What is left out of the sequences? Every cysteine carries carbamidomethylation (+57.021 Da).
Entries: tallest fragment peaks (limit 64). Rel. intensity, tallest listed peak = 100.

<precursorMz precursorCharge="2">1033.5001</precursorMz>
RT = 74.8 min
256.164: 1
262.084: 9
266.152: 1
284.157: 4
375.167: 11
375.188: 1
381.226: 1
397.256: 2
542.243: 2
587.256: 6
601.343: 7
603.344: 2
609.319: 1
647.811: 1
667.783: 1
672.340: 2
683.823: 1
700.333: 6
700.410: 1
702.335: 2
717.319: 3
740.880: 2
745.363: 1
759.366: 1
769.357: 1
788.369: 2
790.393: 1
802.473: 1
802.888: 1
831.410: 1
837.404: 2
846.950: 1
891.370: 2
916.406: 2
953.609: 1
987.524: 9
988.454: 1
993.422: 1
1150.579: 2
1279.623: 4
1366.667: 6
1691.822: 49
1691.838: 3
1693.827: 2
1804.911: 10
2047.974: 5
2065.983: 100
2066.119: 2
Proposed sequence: TCIPDLSEYGETVGFHIK
ID confidence: confident, 99%
PTMs: only the fixed ones
Chemical formula: C92H140N22O30S
Error: +1.5 ppm
Cleavages seen: 10 of 17
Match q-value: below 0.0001
Neutral mass: 2064.986 Da
Residues whose order the peaks leave open: T1-C2, P4-D5, G10-T12, G14-F15, H16-K18
Peak annotations: 397.256 -> y(3) | 601.343 -> y(5) | 700.410 -> y(6) | 987.524 -> y(9) | 1150.579 -> y(10) | 1279.623 -> y(11) | 1366.667 -> y(12) | 683.823 -> y(12)++ | 1691.822 -> y(15) | 1804.911 -> y(16) | 262.084 -> b(2) | 375.167 -> b(3) | 587.256 -> b(5) | 700.333 -> b(6) | 916.406 -> b(8) | 837.404 -> y(15)-H2O++ | 769.357 -> b(7)-H2O | 672.340 -> a(6) | 2065.983 -> prec | 542.243 -> int. PDLSE

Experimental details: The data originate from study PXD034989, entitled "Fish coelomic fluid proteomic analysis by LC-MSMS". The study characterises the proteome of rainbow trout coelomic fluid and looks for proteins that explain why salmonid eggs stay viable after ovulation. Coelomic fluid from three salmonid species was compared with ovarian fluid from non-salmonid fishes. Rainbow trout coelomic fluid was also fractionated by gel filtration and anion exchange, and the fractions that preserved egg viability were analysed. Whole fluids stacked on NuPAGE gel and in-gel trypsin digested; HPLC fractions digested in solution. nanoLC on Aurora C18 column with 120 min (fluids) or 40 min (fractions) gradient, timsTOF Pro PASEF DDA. Protease for the digest: trypsin. Instrument | timsTOF Pro.